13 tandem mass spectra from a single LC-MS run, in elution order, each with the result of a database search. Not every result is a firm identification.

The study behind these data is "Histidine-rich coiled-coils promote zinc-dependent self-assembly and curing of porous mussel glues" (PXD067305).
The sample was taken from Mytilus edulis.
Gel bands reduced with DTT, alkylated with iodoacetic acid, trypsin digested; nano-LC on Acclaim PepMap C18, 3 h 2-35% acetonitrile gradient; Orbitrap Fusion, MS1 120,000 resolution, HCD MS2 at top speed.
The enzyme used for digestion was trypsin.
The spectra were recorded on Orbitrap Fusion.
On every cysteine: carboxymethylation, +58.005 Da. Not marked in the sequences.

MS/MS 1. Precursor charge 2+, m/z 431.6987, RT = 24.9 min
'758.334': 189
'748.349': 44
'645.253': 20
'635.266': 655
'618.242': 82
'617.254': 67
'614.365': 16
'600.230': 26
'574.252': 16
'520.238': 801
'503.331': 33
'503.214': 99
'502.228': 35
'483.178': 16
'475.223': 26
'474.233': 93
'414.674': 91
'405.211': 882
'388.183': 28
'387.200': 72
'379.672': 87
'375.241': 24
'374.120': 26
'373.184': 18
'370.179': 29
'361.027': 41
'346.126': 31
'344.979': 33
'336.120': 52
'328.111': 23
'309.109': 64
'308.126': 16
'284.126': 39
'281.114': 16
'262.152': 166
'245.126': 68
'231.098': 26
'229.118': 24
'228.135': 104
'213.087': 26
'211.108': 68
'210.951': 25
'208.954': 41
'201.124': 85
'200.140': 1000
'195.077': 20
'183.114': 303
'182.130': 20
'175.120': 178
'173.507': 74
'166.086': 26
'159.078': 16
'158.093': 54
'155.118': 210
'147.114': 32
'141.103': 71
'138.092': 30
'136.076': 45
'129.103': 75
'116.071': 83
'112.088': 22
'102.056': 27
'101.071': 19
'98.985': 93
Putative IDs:
1. NLDDE(+14.02)SR 90%
Formula: C33H55N11O16; Calculated mass: 861.3828 Da; Backbone bonds with an ion: 6 of 6; Taxon: Mytilus edulis
Annotated peaks:
175.120 → y1 +R
262.152 → y2 +S
405.211 → y3 +E(+14.02)
520.238 → y4 +D
635.266 → y5 +D
748.349 → y6 +L
228.135 → b2 +NL
158.093 → y1-NH3
245.126 → y2-NH3
387.200 → y3-H2O
388.183 → y3-NH3
502.228 → y4-H2O
503.214 → y4-NH3
617.254 → y5-H2O
618.242 → y5-NH3
211.108 → b2-NH3
200.140 → a2
201.124 → internal-LD-CO
213.087 → internal-E(+14.02)S-H2O
229.118 → internal-LD
231.098 → internal-E(+14.02)S
346.126 → internal-DE(+14.02)S
374.120 → internal-DDE(+14.02)
112.088 → imm(R-NH3)

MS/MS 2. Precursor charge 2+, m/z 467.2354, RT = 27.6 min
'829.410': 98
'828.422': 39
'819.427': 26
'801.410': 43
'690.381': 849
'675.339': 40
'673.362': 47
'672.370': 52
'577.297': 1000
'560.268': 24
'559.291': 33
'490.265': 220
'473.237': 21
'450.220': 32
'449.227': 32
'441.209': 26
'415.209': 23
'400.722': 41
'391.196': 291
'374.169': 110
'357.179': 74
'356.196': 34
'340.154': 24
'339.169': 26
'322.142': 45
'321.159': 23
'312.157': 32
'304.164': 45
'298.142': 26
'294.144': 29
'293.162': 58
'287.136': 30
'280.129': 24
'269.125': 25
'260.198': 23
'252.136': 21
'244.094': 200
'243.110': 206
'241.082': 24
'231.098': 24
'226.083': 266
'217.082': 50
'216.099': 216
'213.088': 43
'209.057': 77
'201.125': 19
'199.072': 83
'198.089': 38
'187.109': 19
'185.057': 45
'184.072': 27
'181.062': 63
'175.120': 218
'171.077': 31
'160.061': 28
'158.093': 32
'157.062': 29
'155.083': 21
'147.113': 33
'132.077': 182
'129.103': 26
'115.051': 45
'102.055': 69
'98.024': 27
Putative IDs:
1. NQ(+0.98)LSVSER 75%
2. N(+0.98)QLSVSER 20%
Too few site-determining ions to place the modification firmly.
Taxon: Mytilus edulis
Annotated peaks for the leading candidate:
175.120 → y1 +R
304.164 → y2 +E
391.196 → y3 +S
490.265 → y4 +V
577.297 → y5 +S
690.381 → y6 +L
819.427 → y7 +Q(+0.98)
244.094 → b2 +NQ(+0.98)
357.179 → b3 +L
158.093 → y1-NH3
287.136 → y2-NH3
374.169 → y3-NH3
473.237 → y4-NH3
559.291 → y5-H2O
560.268 → y5-NH3
672.370 → y6-H2O
801.410 → y7-H2O
226.083 → b2-H2O
339.169 → b3-H2O
340.154 → b3-NH3
216.099 → a2
187.109 → internal-SV
199.072 → internal-SE-H2O
201.125 → internal-LS
217.082 → internal-SE
102.055 → imm(E)

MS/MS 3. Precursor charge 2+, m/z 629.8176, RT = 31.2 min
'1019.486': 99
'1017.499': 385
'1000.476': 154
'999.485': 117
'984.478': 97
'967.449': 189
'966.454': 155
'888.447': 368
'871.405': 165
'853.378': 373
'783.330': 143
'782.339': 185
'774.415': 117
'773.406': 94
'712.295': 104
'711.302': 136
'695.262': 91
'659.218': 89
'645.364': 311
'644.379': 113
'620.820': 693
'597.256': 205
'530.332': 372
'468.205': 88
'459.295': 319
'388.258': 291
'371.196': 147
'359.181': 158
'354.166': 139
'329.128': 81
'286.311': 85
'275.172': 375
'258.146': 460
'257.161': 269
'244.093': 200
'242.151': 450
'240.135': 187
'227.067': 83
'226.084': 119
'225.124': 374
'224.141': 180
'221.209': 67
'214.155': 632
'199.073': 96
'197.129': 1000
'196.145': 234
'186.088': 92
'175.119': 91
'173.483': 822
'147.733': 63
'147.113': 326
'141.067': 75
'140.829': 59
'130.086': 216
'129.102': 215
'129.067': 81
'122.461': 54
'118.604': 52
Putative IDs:
1. QLENEN(+0.98)AALQK 95%
Formula: C52H87N15O21; Calculated mass: 1257.6201 Da; Backbone bonds with an ion: 9 of 10; Taxon: Mytilus edulis
Annotated peaks:
147.113 → y1 +K
275.172 → y2 +Q
388.258 → y3 +L
459.295 → y4 +A
530.332 → y5 +A
645.364 → y6 +N(+0.98)
774.415 → y7 +E
888.447 → y8 +N
1017.499 → y9 +E
242.151 → b2 +QL
371.196 → b3 +E
984.478 → b9
129.102 → y1-H2O
130.086 → y1-NH3
258.146 → y2-NH3
257.161 → y5-NH3^2+
871.405 → y8-NH3
999.485 → y9-H2O
1000.476 → y9-NH3
224.141 → b2-H2O
225.124 → b2-NH3
354.166 → b3-NH3
468.205 → b4-NH3
597.256 → b5-NH3
711.302 → b6-H2O
712.295 → b6-NH3
782.339 → b7-H2O
783.330 → b7-NH3
853.378 → b8-H2O
966.454 → b9-H2O
967.449 → b9-NH3
214.155 → a2
620.820 → precursor-H2O^2+
226.084 → internal-EN-H2O
244.093 → internal-EN

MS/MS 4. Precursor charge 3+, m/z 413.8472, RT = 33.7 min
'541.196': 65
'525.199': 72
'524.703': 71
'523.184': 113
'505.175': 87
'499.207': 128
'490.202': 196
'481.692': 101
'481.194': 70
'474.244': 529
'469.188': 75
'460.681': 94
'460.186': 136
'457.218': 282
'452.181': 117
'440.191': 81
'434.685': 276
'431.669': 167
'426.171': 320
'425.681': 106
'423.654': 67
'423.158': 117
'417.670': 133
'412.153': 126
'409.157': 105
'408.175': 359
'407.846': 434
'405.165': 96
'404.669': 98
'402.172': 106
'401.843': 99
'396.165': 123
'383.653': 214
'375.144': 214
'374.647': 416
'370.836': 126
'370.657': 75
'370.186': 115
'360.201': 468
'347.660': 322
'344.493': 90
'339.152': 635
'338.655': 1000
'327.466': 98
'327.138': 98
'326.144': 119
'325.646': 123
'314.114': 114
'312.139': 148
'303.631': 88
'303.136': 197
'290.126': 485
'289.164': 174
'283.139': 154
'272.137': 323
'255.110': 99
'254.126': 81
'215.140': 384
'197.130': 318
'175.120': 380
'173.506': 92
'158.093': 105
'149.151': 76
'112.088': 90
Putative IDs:
1. ELEGALDNANR with a calcium ion in place of two protons (+37.947 Da); the site is not settled 90%
Taxon: Mytilus edulis
Annotated peaks:
175.120 → y1 +R
289.164 → y2 +N
360.201 → y3 +A
474.244 → y4 +N
314.114 → y5^2+ +D(+37.95)
370.657 → y6^2+ +L
434.685 → y8^2+ +GA
290.126 → y8^3+
499.207 → y9^2+ +E
370.836 → y10^3+ +L
158.093 → y1-NH3
272.137 → y2-NH3
457.218 → y4-NH3
425.681 → y8-H2O^2+
426.171 → y8-NH3^2+
490.202 → y9-H2O^2+
215.140 → a2
407.846 → precursor-H2O^3+
408.175 → precursor-NH3^3+
112.088 → imm(R-NH3)

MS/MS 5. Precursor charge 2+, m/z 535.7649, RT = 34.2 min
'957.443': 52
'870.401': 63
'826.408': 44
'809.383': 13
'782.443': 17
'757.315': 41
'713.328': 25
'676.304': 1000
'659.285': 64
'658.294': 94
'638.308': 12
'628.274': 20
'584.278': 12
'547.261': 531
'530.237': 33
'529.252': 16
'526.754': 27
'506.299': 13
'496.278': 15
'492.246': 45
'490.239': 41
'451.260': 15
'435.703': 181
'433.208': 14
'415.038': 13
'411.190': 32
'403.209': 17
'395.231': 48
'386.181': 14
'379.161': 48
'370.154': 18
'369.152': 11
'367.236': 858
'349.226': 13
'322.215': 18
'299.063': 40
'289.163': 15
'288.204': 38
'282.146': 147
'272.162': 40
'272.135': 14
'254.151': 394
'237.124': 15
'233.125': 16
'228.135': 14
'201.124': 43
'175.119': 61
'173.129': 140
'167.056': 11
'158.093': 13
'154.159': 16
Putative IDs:
1. ID(-18.01)ALEGSNNR 85%
Formula: C43H71N15O17; Calculated mass: 1069.5152 Da; Backbone bonds with an ion: 8 of 9; Taxon: Mytilus edulis
Annotated peaks:
175.119 → y1 +R
289.163 → y2 +N
403.209 → y3 +N
490.239 → y4 +S
547.261 → y5 +G
676.304 → y6 +E
957.443 → y9 +D(-18.01)AL
282.146 → b3 +ID(-18.01)A
395.231 → b4 +L
158.093 → y1-NH3
272.135 → y2-NH3
386.181 → y3-NH3
529.252 → y5-H2O
530.237 → y5-NH3
658.294 → y6-H2O
254.151 → a3
367.236 → a4
411.190 → internal-D(-18.01)ALE

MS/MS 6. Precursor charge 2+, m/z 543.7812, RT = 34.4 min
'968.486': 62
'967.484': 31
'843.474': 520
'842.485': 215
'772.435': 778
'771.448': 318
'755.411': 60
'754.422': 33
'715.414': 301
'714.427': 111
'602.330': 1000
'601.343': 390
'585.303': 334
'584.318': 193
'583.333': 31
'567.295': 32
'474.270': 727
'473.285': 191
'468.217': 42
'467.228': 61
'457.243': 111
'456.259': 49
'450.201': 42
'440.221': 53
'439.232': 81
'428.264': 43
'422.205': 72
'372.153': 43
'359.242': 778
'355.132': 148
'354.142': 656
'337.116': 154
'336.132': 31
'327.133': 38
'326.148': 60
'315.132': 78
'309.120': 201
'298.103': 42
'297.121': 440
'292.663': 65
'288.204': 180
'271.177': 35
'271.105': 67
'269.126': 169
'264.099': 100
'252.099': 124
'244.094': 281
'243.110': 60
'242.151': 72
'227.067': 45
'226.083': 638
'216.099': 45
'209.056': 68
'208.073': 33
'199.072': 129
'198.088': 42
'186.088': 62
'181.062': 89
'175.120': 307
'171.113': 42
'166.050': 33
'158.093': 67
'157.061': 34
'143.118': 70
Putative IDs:
1. ENAGLQN(+0.98)ALR 95%
Formula: C44H75N15O17; Calculated mass: 1085.5465 Da; Backbone bonds with an ion: 8 of 9; Taxon: Mytilus edulis
Annotated peaks:
175.120 → y1 +R
288.204 → y2 +L
359.242 → y3 +A
474.270 → y4 +N(+0.98)
602.330 → y5 +Q
715.414 → y6 +L
772.435 → y7 +G
843.474 → y8 +A
244.094 → b2 +EN
315.132 → b3 +A
372.153 → b4 +G
158.093 → y1-NH3
271.177 → y2-NH3
456.259 → y4-H2O
457.243 → y4-NH3
585.303 → y5-NH3
755.411 → y7-NH3
226.083 → b2-H2O
227.067 → b2-NH3
297.121 → b3-H2O
298.103 → b3-NH3
354.142 → b4-H2O
467.228 → b5-H2O
216.099 → a2
143.118 → internal-GL-CO
171.113 → internal-GL
186.088 → internal-NA
242.151 → internal-LQ
243.110 → internal-NAG

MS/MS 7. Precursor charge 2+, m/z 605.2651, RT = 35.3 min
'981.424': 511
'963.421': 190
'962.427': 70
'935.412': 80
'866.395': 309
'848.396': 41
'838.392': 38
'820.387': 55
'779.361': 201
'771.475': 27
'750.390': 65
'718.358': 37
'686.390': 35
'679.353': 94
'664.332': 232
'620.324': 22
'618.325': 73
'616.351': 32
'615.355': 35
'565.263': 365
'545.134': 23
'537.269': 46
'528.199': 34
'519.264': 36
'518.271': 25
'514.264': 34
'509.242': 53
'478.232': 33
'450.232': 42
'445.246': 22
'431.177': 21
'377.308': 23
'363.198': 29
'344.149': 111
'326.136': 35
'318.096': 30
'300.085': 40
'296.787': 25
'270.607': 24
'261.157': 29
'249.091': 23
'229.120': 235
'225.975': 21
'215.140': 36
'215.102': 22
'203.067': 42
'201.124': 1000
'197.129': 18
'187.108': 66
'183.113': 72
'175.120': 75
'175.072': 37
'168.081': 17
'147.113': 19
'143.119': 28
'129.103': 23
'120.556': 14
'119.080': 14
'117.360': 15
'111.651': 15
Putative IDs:
1. DLDSDVS(+27.99)SSTR 50%
2. DLDSDVSS(+27.99)STR 30%
3. DLDSDVSSS(+27.99)TR 5%
Too few site-determining ions to place the modification firmly.
Taxon: Mytilus edulis
Annotated peaks for the leading candidate:
175.120 → y1 +R
363.198 → y3 +ST
450.232 → y4 +S
565.263 → y5 +S(+27.99)
664.332 → y6 +V
779.361 → y7 +D
866.395 → y8 +S
981.424 → y9 +D
229.120 → b2 +DL
344.149 → b3 +D
431.177 → b4 +S
848.396 → y8-H2O
963.421 → y9-H2O
326.136 → b3-H2O
528.199 → b5-H2O
201.124 → a2
175.072 → internal-SS
203.067 → internal-DS
300.085 → internal-DSD-H2O
318.096 → internal-DSD

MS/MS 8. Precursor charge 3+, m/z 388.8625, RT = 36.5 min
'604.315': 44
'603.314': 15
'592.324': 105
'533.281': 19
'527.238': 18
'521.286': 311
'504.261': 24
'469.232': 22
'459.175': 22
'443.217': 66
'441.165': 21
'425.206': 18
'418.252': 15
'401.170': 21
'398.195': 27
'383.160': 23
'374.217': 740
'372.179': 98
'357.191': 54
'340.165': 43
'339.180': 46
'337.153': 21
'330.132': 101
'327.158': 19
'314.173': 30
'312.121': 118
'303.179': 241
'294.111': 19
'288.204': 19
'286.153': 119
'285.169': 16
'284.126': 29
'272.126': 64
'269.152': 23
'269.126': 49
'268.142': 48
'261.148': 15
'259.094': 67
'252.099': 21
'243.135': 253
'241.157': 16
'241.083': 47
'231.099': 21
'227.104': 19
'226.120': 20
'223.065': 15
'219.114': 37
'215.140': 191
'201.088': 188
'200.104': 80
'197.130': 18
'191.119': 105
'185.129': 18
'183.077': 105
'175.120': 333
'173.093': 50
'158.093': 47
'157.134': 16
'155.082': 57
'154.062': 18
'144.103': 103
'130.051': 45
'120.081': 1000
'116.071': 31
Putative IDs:
1. LEEAEAFAQR with an M+1 precursor 99%
Formula: C50H78N14O18; Calculated mass: 1162.5619 Da; Backbone bonds with an ion: 8 of 9; Taxon: Mytilus edulis
Annotated peaks:
175.120 → y1 +R
303.179 → y2 +Q
374.217 → y3 +A
521.286 → y4 +F
261.148 → y4^2+
592.324 → y5 +A
243.135 → b2 +LE
372.179 → b3 +E
443.217 → b4 +A
158.093 → y1-NH3
285.169 → y2-H2O
286.153 → y2-NH3
357.191 → y3-NH3
504.261 → y4-NH3
425.206 → b4-H2O
215.140 → a2
173.093 → internal-EA-CO
183.077 → internal-EA-H2O
191.119 → internal-AF-CO
200.104 → internal-AQ
201.088 → internal-EA
219.114 → internal-AF
231.099 → internal-EE-CO
241.083 → internal-EE-H2O
259.094 → internal-EE
272.126 → internal-AEA
312.121 → internal-EEA-H2O
330.132 → internal-EEA
401.170 → internal-EAEA
459.175 → internal-EEAE
120.081 → imm(F)

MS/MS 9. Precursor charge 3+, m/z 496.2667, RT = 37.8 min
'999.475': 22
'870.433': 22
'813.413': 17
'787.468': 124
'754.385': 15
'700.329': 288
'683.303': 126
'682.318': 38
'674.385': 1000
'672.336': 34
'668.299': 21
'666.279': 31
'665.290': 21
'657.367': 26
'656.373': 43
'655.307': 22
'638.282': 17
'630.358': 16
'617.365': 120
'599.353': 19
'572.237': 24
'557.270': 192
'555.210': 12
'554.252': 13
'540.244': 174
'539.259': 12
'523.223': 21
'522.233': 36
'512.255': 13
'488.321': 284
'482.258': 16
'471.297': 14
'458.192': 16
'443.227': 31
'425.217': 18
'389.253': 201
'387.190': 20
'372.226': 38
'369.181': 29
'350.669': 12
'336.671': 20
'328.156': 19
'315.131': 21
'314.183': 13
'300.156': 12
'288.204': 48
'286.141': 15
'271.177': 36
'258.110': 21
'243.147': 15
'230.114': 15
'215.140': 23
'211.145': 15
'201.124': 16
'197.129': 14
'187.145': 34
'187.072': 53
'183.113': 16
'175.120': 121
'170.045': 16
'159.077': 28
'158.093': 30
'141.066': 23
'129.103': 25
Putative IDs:
1. KNAENE(+14.02)LGEVTVR(+14.02) 90%
Formula: C62H107N19O23; Calculated mass: 1485.7787 Da; Backbone bonds with an ion: 10 of 12; Taxon: Mytilus edulis
Annotated peaks:
288.204 → y2 +VR(+14.02)
389.253 → y3 +T
488.321 → y4 +V
617.365 → y5 +E
674.385 → y6 +G
787.468 → y7 +L
243.147 → b2 +KN
314.183 → b3 +A
443.227 → b4 +E
557.270 → b5 +N
700.329 → b6 +E(+14.02)
350.669 → b6^2+
813.413 → b7 +L
870.433 → b8 +G
999.475 → b9 +E
271.177 → y2-NH3
372.226 → y3-NH3
471.297 → y4-NH3
599.353 → y5-H2O
656.373 → y6-H2O
425.217 → b4-H2O
539.259 → b5-H2O
540.244 → b5-NH3
682.318 → b6-H2O
683.303 → b6-NH3
672.336 → a6
159.077 → internal-GE-CO
183.113 → internal-VT-H2O
187.072 → internal-GE
201.124 → internal-VT
230.114 → internal-NE(+14.02)-CO
258.110 → internal-NE(+14.02)
286.141 → internal-GEV
300.156 → internal-LGE
315.131 → internal-NAE
387.190 → internal-GEVT
458.192 → internal-AENE(+14.02)

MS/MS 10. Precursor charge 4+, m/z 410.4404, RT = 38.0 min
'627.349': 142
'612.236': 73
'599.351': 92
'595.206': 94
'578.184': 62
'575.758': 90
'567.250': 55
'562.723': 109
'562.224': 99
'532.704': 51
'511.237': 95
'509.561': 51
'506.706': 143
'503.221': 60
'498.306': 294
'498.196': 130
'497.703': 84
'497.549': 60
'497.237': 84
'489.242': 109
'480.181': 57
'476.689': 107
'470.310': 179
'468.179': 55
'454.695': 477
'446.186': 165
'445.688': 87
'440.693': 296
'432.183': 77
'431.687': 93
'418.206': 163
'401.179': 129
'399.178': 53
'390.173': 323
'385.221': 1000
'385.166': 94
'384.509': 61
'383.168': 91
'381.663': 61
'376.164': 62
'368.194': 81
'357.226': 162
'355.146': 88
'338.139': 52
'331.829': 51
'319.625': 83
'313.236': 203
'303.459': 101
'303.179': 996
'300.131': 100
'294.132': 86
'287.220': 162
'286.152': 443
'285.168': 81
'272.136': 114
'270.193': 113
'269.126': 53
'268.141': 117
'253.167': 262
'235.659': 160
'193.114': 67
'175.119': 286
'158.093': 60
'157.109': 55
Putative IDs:
1. IRDLENELEADQR + a calcium ion in place of two protons (+37.947 Da) (site open) 90%
Taxon: Mytilus edulis
Annotated peaks:
175.119 → y1 +R
303.179 → y2 +Q
418.206 → y3 +D
489.242 → y4 +A
506.706 → y8^2+
270.193 → b2 +IR
385.221 → b3 +D
193.114 → b3^2+
498.306 → b4 +L
627.349 → b5 +E
454.695 → b7^2+ +NE(+37.95)
511.237 → b8^2+ +L
575.758 → b9^2+ +E
157.109 → y1-H2O
158.093 → y1-NH3
285.168 → y2-H2O
286.152 → y2-NH3
401.179 → y3-NH3
497.703 → y8-H2O^2+
498.196 → y8-NH3^2+
562.224 → y9-H2O^2+
253.167 → b2-NH3
368.194 → b3-NH3
445.688 → b7-H2O^2+
567.250 → b9-NH3^2+
357.226 → a3
470.310 → a4
599.351 → a5
272.136 → internal-RD
562.723 → y9-H2O^2+ 13C

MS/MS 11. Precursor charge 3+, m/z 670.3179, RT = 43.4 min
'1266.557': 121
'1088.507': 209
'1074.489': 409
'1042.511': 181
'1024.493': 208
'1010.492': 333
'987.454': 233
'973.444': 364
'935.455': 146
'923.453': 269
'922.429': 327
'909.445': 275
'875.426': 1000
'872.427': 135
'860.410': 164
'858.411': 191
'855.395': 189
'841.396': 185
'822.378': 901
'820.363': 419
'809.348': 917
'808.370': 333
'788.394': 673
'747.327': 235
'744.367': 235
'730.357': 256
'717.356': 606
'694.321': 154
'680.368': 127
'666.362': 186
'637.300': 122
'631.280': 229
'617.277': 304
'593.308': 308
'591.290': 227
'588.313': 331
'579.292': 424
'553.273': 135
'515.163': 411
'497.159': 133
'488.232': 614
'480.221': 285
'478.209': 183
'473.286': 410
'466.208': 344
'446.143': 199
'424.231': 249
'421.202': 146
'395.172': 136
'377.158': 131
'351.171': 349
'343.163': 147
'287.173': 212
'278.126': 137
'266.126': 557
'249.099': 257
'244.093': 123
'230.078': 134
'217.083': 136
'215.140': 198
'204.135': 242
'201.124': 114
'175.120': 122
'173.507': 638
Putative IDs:
1. HQEALND(+14.02)LTDQLEHM(+15.99)GK 70%
2. HQE(+14.02)ALNDLTDQLEHM(+15.99)GK 5%
Too few site-determining ions to place the modification firmly.
Annotated peaks for the leading candidate:
204.135 → y2 +GK
351.171 → y3 +M(+15.99)
488.232 → y4 +H
617.277 → y5 +E
730.357 → y6 +L
858.411 → y7 +Q
973.444 → y8 +D
1074.489 → y9 +T
872.427 → y15^2+
266.126 → b2 +HQ
395.172 → b3 +E
466.208 → b4 +A
579.292 → b5 +L
822.378 → b7 +ND(+14.02)
935.455 → b8 +L
287.173 → y3-CH4SO
424.231 → y4-CH4SO
553.273 → y5-CH4SO
666.362 → y6-CH4SO
841.396 → y7-NH3
421.202 → y7-NH3^2+
909.445 → y8-CH4SO
1010.492 → y9-CH4SO
249.099 → b2-NH3
377.158 → b3-H2O

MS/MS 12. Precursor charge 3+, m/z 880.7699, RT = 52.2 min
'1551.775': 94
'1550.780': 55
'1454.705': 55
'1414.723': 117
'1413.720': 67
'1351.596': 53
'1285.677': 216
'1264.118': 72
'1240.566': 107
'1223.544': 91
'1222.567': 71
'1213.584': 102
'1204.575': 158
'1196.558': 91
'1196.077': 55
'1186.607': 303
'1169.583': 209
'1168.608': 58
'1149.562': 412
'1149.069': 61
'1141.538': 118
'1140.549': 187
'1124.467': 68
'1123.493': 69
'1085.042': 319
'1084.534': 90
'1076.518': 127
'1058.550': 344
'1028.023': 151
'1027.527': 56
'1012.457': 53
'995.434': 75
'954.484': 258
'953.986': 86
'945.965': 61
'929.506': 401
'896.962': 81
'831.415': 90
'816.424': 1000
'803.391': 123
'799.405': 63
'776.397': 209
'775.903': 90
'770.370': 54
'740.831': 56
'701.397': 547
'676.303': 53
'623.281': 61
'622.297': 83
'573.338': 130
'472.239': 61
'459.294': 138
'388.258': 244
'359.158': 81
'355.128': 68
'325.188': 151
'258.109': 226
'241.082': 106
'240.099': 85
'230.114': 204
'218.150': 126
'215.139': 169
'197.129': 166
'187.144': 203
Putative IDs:
1. LTQENFDLQHQ(+0.98)VQELDGANAGLAK 80%
2. LTQENFDLQ(+0.98)HQVQELDGANAGLAK 10%
Too few site-determining ions to place the modification firmly.
Taxon: Mytilus edulis
Annotated peaks for the leading candidate:
218.150 → y2 +AK
388.258 → y4 +GL
459.294 → y5 +A
573.338 → y6 +N
701.397 → y8 +GA
816.424 → y9 +D
929.506 → y10 +L
1058.550 → y11 +E
1186.607 → y12 +Q
1285.677 → y13 +V
1414.723 → y14 +Q(+0.98)
1551.775 → y15 +H
776.397 → y15^2+
896.962 → y17^2+ +LQ
954.484 → y18^2+ +D
1028.023 → y19^2+ +F
1085.042 → y20^2+ +N
1149.562 → y21^2+ +E
1213.584 → y22^2+ +Q
1264.118 → y23^2+ +T
215.139 → b2 +LT
472.239 → b4 +QE
1454.705 → b12
799.405 → y9-NH3
1168.608 → y12-H2O
1169.583 → y12-NH3
831.415 → y16-H2O^2+
945.965 → y18-NH3^2+
1076.518 → y20-NH3^2+
1140.549 → y21-H2O^2+
1204.575 → y22-H2O^2+
197.129 → b2-H2O
325.188 → b3-H2O
187.144 → a2
230.114 → internal-TQ
240.099 → internal-QE-H2O
258.109 → internal-QE
359.158 → internal-TQE

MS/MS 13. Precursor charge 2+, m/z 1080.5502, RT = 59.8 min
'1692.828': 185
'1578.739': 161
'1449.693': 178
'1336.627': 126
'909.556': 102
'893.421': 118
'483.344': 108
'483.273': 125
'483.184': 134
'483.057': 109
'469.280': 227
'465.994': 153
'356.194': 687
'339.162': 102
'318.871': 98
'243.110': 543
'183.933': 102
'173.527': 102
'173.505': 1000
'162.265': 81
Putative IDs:
1. NQLIIEIDSLQAM(+15.99)N(+0.98)DGLQK 50%
2. NQLIIEIDSLQAM(+15.99)NDGLQ(+0.98)K 30%
3. NQLIIEIDSLQ(+0.98)AM(+15.99)NDGLQK 5%
Too few site-determining ions to place the modification firmly.
Taxon: Mytilus edulis
Annotated peaks for the leading candidate:
1336.627 → y12
1449.693 → y13 +I
1578.739 → y14 +E
243.110 → b2 +NQ
356.194 → b3 +L
469.280 → b4 +I
339.162 → b3-NH3